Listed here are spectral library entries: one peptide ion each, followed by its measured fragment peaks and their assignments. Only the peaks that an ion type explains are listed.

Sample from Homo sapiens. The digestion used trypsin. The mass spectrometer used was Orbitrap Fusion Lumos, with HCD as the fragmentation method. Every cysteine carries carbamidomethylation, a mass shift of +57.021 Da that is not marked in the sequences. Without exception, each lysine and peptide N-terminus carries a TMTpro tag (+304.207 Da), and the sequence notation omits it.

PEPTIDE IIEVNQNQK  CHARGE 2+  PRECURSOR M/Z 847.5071
	(305.214 72) tag ion
	(390.303 49) a(1)+
	(418.298 100) b(1)+
	(451.319 52) y(1)+
	(531.382 39) b(2)+
	(660.425 63) b(3)+
	(693.421 28) y(3)+
	(759.493 35) b(4)+
	(838.999 27) precursor-NH3++
	(935.522 30) y(5)+
Posterior probability: 99%

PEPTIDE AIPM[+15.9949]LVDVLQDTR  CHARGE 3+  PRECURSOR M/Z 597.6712
	(175.119 3) y(1)+
	(245.095 24) internal-PM[+15.9949]
	(276.166 29) y(2)+
	(358.179 5) internal-IPM[+15.9949]
	(376.251 21) b(1)+
	(391.193 4) y(3)+
	(461.340 5) a(2)+
	(489.335 100) b(2)+
	(502.225 3) y(4)-NH3+
	(519.251 13) y(4)+
	(572.274 7) internal-PM[+15.9949]LVD
	(576.338 4) precursor-CH4SO+++
	(632.335 21) y(5)+
	(669.425 5) b(4)-CH4SO+
	(731.403 19) y(6)+
	(733.422 42) b(4)+
	(846.430 74) y(7)+
	(846.504 12) b(5)+
	(945.498 26) y(8)+
	(1058.581 14) y(9)+
Posterior probability: 99%